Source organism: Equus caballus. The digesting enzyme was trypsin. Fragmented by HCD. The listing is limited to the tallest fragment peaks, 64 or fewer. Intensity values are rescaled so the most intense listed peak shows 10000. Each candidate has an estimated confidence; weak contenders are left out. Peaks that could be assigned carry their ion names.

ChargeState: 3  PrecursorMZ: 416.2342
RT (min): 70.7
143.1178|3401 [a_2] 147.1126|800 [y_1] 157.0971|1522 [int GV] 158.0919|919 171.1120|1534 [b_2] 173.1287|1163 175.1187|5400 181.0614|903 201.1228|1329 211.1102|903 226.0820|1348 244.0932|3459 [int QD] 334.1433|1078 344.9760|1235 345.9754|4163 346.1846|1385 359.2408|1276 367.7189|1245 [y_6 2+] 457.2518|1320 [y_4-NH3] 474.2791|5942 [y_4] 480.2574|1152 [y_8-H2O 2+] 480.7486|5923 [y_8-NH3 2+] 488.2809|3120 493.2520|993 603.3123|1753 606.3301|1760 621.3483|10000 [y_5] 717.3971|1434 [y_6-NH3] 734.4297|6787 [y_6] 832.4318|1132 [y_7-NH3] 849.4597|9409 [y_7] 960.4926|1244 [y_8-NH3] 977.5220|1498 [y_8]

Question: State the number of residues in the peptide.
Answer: 11 residues long.

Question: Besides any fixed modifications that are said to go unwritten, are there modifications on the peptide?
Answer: Nope.

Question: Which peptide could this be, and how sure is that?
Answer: LGVQDLFNRGK
Match probability: 99%